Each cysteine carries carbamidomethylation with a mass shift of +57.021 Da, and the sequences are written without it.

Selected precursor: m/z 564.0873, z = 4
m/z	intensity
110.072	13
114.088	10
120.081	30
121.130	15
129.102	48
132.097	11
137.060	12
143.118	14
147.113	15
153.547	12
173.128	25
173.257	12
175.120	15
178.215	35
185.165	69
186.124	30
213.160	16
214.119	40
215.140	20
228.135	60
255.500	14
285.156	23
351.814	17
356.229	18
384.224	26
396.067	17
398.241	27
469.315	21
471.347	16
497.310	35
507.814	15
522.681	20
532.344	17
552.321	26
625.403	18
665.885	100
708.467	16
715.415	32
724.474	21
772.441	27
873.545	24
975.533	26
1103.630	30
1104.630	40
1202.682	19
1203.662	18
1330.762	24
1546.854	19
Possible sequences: no peptide assigned

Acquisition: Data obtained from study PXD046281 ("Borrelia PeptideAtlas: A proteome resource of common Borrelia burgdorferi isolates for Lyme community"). The sample under study is from Borreliella burgdorferi. Conditions of this sample: run type: fraction series; strain: B31-5A4; extract: total proteome, high pH reversed-phase fractionation; fraction: fraction 12.